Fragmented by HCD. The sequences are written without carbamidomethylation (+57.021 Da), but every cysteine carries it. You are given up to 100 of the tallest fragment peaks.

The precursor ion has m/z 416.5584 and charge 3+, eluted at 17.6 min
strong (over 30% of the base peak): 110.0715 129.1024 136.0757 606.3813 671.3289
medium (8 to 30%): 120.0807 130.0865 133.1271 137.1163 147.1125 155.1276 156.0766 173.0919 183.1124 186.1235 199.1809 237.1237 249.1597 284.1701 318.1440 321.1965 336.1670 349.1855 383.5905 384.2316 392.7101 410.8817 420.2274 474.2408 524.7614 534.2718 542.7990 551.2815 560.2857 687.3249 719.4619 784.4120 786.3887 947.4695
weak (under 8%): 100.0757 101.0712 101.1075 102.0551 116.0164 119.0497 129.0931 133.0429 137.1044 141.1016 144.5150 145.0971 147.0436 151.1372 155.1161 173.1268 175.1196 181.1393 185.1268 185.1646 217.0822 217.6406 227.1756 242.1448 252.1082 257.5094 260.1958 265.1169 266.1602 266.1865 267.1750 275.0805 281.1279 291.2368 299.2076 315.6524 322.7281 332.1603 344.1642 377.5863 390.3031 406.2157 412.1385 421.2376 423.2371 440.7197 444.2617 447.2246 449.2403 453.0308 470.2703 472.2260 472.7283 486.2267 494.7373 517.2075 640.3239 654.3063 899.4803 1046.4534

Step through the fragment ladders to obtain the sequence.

Precursor neutral mass is 1246.653 Da (m/z 416.5584, charge state 3+).

For the y series, read from the C-terminus and start from water plus a proton (19.018):
y1 147.1125: +128.0947 = K
y2 260.1958: +113.0833 = L/I
y3 420.2274: +160.0316 = C(+57.02)
y4 534.2718: +114.0444 = N
y5 671.3289: +137.0571 = H
y6 784.4120: +113.0831 = L/I
y7 947.4695: +163.0575 = Y
Intact peptide (MH+) less the final y ion: 300.19 = residues left unassigned

Together the steps give [300.19]YLHNCLK, with each open stretch written as its mass. L is written for L/I.

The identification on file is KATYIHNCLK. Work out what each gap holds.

KAT accounts for the 300.19 gap (calc. 300.180).
Its calculated mass is 1246.649 Da, and the precursor gives 1246.653.

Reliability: high
Explained peaks: 101.1075 is a(1) | 110.0715 is immonium H | 129.1024 is y(1)-H2O | 130.0865 is y(1)-NH3 | 133.0429 is immonium C(cam) | 136.0757 is immonium Y | 145.0971 is int. AT-CO | 147.1125 is y(1) | 173.0919 is int. AT | 183.1124 is b(2)-NH3 | 237.1237 is int. TY-CO | 252.1082 is int. HN | 260.1958 is y(2) | 265.1169 is int. TY | 275.0805 is int. NC | 336.1670 is y(5)²⁺ | 349.1855 is b(6)-NH3²⁺ | 392.7101 is y(6)²⁺ | 410.8817 is precursor-NH3³⁺ | 412.1385 is int. HNC | 420.2274 is y(3) | 447.2246 is b(4)-NH3 | 449.2403 is int. ATYI | 474.2408 is y(7)²⁺ | 486.2267 is b(8)-NH3²⁺ | 494.7373 is b(8)²⁺ | 524.7614 is y(8)²⁺ | 534.2718 is y(4) | 551.2815 is b(9)²⁺ | 560.2857 is y(9)²⁺ | 654.3063 is y(5)-NH3 | 671.3289 is y(5) | 784.4120 is y(6) | 947.4695 is y(7)